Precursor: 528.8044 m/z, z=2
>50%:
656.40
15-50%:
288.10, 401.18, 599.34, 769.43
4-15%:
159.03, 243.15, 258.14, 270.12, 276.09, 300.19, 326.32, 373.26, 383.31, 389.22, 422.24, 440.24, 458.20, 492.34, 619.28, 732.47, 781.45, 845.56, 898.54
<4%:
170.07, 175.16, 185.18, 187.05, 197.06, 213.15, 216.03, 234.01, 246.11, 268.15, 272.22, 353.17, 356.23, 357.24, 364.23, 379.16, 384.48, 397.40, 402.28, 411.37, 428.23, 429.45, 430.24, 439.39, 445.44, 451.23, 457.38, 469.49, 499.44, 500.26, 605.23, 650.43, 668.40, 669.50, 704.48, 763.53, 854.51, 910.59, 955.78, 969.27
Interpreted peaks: 159.03 b2; 258.14 y2-H2O; 270.12 b3-H2O; 276.09 y2; 288.10 b3; 300.19 y5 2+; 373.26 a4; 383.31 b4-H2O; 389.22 y3; 401.18 b4; 402.28 b4 isotope; 430.24 a5; 440.24 b5-H2O; 458.20 b5; 599.34 y5; 650.43 b7-H2O; 656.40 y6; 668.40 b7; 763.53 b8-H2O; 769.43 y7; 781.45 b8; 898.54 y8; 910.59 b9
Call: TGELGPLLEK (0.99)
PTMs: none | Chemical formula: C47H81N11O16 | Monoisotopic mass: 1055.5863 Da | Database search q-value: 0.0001 | Observed mass: 1055.594 Da | Stretches of unproven order: T1-G2, P6-L7

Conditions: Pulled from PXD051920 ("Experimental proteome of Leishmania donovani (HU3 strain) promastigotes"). Material from Leishmania donovani was analysed. The sample: strain: HU3; material: promastigote cells; time: mid-logarithmic growth phase; medium: RPMI with 10% fetal bovine serum and hemin. The sample was digested using trypsin. The mass spectrometer was LTQ Orbitrap Velos. Low-resolution MS/MS; allow 0.5 m/z on fragment masses.